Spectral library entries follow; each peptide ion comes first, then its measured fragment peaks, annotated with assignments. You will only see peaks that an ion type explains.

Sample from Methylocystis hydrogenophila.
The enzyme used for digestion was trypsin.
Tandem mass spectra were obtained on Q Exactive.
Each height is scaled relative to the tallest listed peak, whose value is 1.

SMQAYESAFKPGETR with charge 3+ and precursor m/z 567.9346
120.081|0.095 <imm. F>
136.076|0.308 <imm. Y>
155.081|0.064 <int PG>
172.108|0.082 <int QA-CO>
175.119|0.084 <y(1)>
191.085|0.636 <a(2)>
200.103|0.084 <int QA>
207.113|0.109 <int AY-CO>
219.080|0.179 <b(2)>
235.108|0.077 <int AY>
260.107|0.050 <int MQ>
265.119|0.052 <int YE-CO>
276.168|0.375 <y(2)>
280.146|0.067 <y(5)++>
293.113|0.116 <int YE>
344.194|0.053 <y(6)++>
347.139|0.113 <b(3)>
363.167|0.050 <int QAY>
462.232|0.057 <y(4)>
496.762|0.256 <y(9)++>
542.256|0.045 <y(5)-NH3>
552.280|0.069 <y(10)-H2O++>
559.284|1.000 <y(5)>
561.287|0.255 <y(10)++>
642.814|0.304 <y(11)++>
678.333|0.477 <y(12)++>
687.379|0.220 <y(6)>
733.356|0.208 <y(13)-H2O++>
733.851|0.466 <y(13)-NH3++>
742.362|0.258 <y(13)++>
834.447|0.231 <y(7)>
992.516|0.247 <y(9)>
1121.560|0.127 <y(10)>
1284.622|0.092 <y(11)>
Conf.: confident, 99%